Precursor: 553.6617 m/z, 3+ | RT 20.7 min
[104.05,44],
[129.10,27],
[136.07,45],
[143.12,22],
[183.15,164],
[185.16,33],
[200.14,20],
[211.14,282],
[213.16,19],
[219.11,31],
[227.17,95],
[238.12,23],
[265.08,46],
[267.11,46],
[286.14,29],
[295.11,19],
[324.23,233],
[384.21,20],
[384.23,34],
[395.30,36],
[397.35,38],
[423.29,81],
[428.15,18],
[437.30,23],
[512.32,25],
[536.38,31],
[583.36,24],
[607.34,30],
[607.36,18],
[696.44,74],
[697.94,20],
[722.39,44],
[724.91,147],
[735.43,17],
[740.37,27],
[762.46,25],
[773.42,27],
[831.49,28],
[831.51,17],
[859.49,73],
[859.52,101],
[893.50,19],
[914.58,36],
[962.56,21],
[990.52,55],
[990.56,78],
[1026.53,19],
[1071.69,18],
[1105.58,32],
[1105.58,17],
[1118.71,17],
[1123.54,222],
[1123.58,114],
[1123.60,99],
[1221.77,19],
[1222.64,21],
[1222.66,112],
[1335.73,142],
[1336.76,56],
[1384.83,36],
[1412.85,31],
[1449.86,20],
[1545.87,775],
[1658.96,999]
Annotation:
104.05	imm. M
136.07	imm. Y
183.15	a2
185.16	int LV-CO
200.14	int AK
211.14	b2
213.16	int LV
227.17	int IL
265.08	y2
295.11	int YM
324.23	b3
384.23	int PSAK
423.29	int PILV
428.15	y3
437.30	b4
512.32	int PSAKK
536.38	b5
583.36	int PSAKKA
697.94	b13^2
724.91	y13^2
740.37	y6
773.42	y14^2
1026.53	y9
1105.58	y10-H2O
1118.71	b11
1123.58	y10
1222.66	y11
1335.73	y12
1545.87	y14
1658.96	p
Top hit: LPILVPSAKKAIYMD [0.99]
Molecular formula: C78H131N17O20S | Cleavages seen: 10 of 14 | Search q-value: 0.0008 | Protein match: Glycosyltransferase 8 domain-containing protein 1 (GLT8D1, Q68CQ7) | Species: Homo sapiens | Stretches of unproven order: S7-K9, K10-A11, M14-D15

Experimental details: The sample was prepared from Homo sapiens. Recorded for this sample: run type: fraction series; strain: IHW09061; material: HLA-homozygous B lymphoblastoid cells; medium: RPMI with 15% fetal bovine serum and sodium pyruvate; extract: HLA-DQ-bound peptides (SPVL3 antibody affinity eluate); fraction: RP-HPLC fraction 22. Proteolytic digestion was not part of the sample preparation. Measurements were performed with TripleTOF 5600 as the instrument.